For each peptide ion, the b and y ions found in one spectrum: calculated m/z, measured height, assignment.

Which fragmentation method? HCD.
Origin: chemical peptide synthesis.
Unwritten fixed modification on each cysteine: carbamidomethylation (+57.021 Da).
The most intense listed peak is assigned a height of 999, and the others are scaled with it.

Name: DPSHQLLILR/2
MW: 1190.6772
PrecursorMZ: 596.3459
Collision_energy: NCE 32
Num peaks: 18
175.119 110 y1
213.087 50 b2
288.203 70 y2
300.119 30 b3
401.287 80 y3
437.178 50 b4
446.790 579 y7^2
490.306 240 y8^2
514.371 130 y4
538.832 999 y9^2
565.237 50 b5
627.455 260 y5
678.321 30 b6
755.514 420 y6
791.405 30 b7
892.573 140 y7
904.489 20 b8
979.605 110 y8

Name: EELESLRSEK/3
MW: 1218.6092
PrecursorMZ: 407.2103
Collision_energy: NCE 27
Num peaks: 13
147.113 130 y1
259.092 30 b2
260.148 20 y4^2
316.690 70 y5^2
360.206 909 y6^2
363.187 30 y3
424.727 999 y7^2
481.269 909 y8^2
519.289 30 y4
545.791 60 y9^2
632.373 40 y5
719.405 280 y6
848.447 130 y7

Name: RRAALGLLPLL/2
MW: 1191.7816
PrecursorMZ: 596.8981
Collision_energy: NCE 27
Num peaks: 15
132.102 60 y1
245.186 220 y2
313.210 40 b2
342.239 999 y3
369.740 70 b7^2
384.247 20 b3
426.282 789 b8^2
455.323 110 y4
474.809 360 b9^2
531.351 919 b10^2
568.368 150 b5
625.389 20 b6
738.473 80 b7
809.549 30 y8
851.557 579 b8

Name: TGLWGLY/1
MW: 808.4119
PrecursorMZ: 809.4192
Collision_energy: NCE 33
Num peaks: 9
159.076 140 b2
182.081 150 y1
272.160 599 b3
295.165 310 y2
352.187 80 y3
458.240 539 b4
515.261 999 b5
538.266 160 y4
628.345 410 b6

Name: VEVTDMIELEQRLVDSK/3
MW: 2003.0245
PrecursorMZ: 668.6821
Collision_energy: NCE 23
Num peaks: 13
229.118 539 b2
234.145 110 y2
328.187 80 b3
349.172 10 y3
429.234 20 b4
608.830 30 y10^2
665.372 50 y11^2
730.893 50 y12^2
788.406 120 y13^2
838.930 460 y14^2
885.951 20 b15^2
888.464 999 y15^2
952.985 200 y16^2

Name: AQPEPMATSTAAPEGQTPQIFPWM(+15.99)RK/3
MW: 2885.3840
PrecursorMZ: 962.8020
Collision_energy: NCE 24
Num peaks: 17
200.103 999 b2
426.198 158 b4
609.826 158 y9^2
725.329 53 b7
733.381 210 y5
865.938 263 y14^2
880.450 105 y6
901.456 158 y15^2
936.975 158 y16^2
987.499 105 y17^2
1031.015 105 y18^2
1081.539 158 y19^2
1117.057 105 y20^2
1218.645 105 y9
1231.104 683 y22^2
1344.151 421 y24^2
1730.868 53 y14

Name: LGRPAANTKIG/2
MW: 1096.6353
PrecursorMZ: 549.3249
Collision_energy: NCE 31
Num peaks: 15
171.113 30 b2
189.123 140 y2
317.218 70 y3
327.214 130 b3
340.696 40 b7^2
391.219 80 b8^2
418.266 10 y4
455.267 350 b9^2
495.304 40 b5
511.809 999 b10^2
566.341 100 b6
680.384 300 b7
771.436 30 y8
781.432 669 b8
909.526 280 b9

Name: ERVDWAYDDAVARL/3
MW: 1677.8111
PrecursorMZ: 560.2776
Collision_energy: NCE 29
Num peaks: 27
132.102 40 y1
229.658 20 y4^2
286.151 30 b2
288.203 50 y2
343.666 20 b5^2
359.240 450 y3
379.185 70 b6^2
385.219 10 b3
458.309 519 y4
460.717 40 b7^2
461.735 30 y8^2
500.246 180 b4
518.230 30 b8^2
529.346 380 y5
575.744 40 b9^2
611.262 10 b10^2
644.373 470 y6
686.326 290 b5
757.363 999 b6
759.400 659 y7
774.365 30 b13^2
920.426 110 b7
922.463 210 y8
993.500 20 y9
1035.453 50 b8
1150.480 80 b9
1221.517 50 b10

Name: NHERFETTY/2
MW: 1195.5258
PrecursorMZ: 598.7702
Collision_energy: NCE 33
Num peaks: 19
182.081 769 y1
252.109 739 b2
269.130 60 b4^2
283.129 629 y2
342.664 40 b5^2
381.152 90 b3
384.177 50 y3
407.186 500 b6^2
457.709 559 b7^2
508.233 240 b8^2
537.253 120 b4
541.749 450 y8^2
684.321 80 b5
813.364 549 b6
816.389 260 y6
914.411 330 b7
945.431 999 y7
1015.459 190 b8
1082.490 50 y8

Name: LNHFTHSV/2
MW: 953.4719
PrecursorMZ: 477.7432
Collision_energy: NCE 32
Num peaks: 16
118.086 240 y1
205.118 909 y2
228.134 310 b2
342.177 519 y3
364.180 999 y6^2
365.193 509 b3
375.688 480 b6^2
419.204 300 b7^2
421.201 579 y7^2
443.225 410 y4
512.262 120 b4
590.293 569 y5
613.309 230 b5
727.352 460 y6
750.368 90 b6
841.395 140 y7

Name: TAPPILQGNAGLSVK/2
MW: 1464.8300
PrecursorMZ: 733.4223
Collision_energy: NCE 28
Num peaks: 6
598.854 30 y12^2
647.380 999 y13^2
745.420 20 y8
873.479 20 y9
986.563 20 y10
1196.700 30 y12

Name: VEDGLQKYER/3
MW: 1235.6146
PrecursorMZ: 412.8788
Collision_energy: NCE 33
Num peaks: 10
175.119 999 y1
304.162 170 y2
418.735 100 y6^2
447.246 290 y7^2
467.225 579 y3
504.759 180 y8^2
569.280 140 y9^2
595.320 689 y4
723.378 460 y5
836.462 70 y6

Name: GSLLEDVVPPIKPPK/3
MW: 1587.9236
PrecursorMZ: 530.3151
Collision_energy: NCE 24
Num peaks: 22
145.061 80 b2
244.166 10 y2
258.145 300 b3
340.229 20 y6^2
341.218 70 y3
371.229 120 b4
388.755 859 y7^2
438.289 90 y8^2
469.313 20 y4
487.823 40 y9^2
500.271 40 b5
545.337 350 y10^2
609.858 999 y11^2
615.298 20 b6
666.400 889 y12^2
679.450 120 y6
714.367 100 b7
722.942 330 y13^2
776.503 819 y7
813.435 40 b8
875.571 60 y8
1089.667 20 y10

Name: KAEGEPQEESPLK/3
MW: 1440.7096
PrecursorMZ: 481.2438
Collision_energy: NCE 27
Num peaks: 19
147.113 80 y1
200.139 40 b2
260.197 30 y2
306.653 20 b6^2
329.182 120 b3
357.250 190 y3
370.682 40 b7^2
386.203 90 b4
435.204 20 b8^2
444.282 250 y4
464.243 529 y8^2
515.246 999 b5
573.324 340 y5
612.299 110 b6
702.367 719 y6
740.357 120 b7
830.425 80 y7
869.400 30 b8
927.478 20 y8